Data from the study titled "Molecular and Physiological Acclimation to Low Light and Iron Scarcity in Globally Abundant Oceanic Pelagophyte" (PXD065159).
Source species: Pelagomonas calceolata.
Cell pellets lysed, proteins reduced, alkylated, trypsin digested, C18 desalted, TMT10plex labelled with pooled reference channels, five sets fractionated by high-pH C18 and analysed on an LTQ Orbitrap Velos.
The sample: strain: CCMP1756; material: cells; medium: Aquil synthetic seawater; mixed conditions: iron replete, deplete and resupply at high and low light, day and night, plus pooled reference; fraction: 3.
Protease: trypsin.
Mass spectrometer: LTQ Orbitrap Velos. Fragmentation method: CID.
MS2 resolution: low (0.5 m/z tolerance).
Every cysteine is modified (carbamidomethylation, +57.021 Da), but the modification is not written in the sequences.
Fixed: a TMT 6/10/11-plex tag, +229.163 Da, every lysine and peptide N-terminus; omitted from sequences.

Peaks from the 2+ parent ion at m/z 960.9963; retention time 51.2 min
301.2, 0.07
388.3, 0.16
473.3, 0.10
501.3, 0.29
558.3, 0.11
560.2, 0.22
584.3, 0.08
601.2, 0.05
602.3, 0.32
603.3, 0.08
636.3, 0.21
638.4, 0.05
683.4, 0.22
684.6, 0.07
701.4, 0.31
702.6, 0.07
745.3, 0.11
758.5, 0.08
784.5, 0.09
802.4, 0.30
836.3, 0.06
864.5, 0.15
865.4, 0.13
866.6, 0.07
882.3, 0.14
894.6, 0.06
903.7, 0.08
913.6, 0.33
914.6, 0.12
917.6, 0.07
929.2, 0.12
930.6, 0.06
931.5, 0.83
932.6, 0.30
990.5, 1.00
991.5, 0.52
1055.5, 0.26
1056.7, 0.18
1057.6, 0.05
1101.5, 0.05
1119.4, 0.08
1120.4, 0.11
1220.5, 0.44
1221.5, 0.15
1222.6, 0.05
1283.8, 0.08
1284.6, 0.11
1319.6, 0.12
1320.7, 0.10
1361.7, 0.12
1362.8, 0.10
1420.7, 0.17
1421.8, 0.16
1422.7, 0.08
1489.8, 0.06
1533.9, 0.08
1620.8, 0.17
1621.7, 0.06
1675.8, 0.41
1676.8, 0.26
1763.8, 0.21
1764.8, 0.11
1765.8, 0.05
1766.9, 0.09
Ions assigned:
m/z 301.2: b(1)
m/z 388.3: b(2)
m/z 473.3: a(3)
m/z 501.3: b(3)
m/z 560.2: y(6)
m/z 584.3: b(4)-H2O
m/z 602.3: b(4)
m/z 603.3: b(4) isotope
m/z 683.4: b(5)-H2O
m/z 684.6: b(5)-H2O isotope
m/z 701.4: b(5)
m/z 702.6: b(5) isotope
m/z 758.5: y(15)-H2O 2+
m/z 784.5: b(6)-H2O
m/z 802.4: b(6)
m/z 836.3: y(8)
m/z 913.6: b(7)-H2O
m/z 914.6: b(7)-H2O isotope
m/z 931.5: b(7)
m/z 932.6: b(7) isotope
m/z 990.5: y(10)
m/z 991.5: y(10) isotope
m/z 1101.5: y(11)-H2O
m/z 1119.4: y(11)
m/z 1220.5: y(12)
m/z 1221.5: y(12) isotope
m/z 1319.6: y(13)
m/z 1320.7: y(13) isotope
m/z 1361.7: b(11)
m/z 1362.8: b(11) isotope
m/z 1420.7: y(14)
m/z 1421.8: y(14) isotope
m/z 1489.8: b(13)
m/z 1533.9: y(15)
m/z 1620.8: y(16)
m/z 1621.7: y(16) isotope
m/z 1675.8: b(15)
m/z 1676.8: b(15) isotope
Proposed sequence: ASLTVTEPGFEGAADAR
Probability: 99%
Other possibilities: n/a
Modifications: only the fixed ones
Theoretical neutral mass: 1919.9792 Da
Share of listed intensity explained: 75%
Cleavages seen: 11 of 16
Protein's organism: Pelagomonas calceolata
Residues whose order the peaks leave open: P8-G9, F10-E11, G12-A13, A14-D15, A16-R17